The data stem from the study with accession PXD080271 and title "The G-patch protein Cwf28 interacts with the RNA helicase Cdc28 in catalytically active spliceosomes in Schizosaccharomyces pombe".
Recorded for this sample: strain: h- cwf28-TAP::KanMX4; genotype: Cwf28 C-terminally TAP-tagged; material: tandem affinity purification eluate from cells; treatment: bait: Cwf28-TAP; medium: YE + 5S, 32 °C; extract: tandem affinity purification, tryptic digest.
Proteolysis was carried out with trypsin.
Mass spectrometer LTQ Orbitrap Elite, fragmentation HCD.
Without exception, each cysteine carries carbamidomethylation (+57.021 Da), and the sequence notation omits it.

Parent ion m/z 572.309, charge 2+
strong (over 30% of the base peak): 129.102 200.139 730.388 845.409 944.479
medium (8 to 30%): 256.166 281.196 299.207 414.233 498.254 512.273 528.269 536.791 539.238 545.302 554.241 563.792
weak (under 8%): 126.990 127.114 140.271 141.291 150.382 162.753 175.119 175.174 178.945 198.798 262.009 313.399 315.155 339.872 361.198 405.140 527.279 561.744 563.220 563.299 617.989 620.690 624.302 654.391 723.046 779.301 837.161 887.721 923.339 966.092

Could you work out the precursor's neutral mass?
(m/z − 1.00728) × 2 = 1142.603 Da.

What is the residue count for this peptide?
Residue count: 11.

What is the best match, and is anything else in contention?
1. AKVDGQDLAAR: 99%

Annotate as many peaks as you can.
[(944.48, "y(9)"), (845.41, "y(8)"), (200.14, "b(2)"), (730.39, "y(7)"), (536.79, "y(10) 2+"), (299.21, "b(3)"), (563.79, "prec-NH3 2+"), (414.23, "b(4)"), (281.20, "b(3)-H2O"), (256.17, "int LAA"), (545.30, "y(5)"), (563.30, "prec-H2O 2+"), (175.12, "y(1)")]

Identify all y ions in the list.
y1, y5, y7, y8, y9 and y10.

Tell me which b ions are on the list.
b2, b3 and b4.

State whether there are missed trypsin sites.
1: after K2.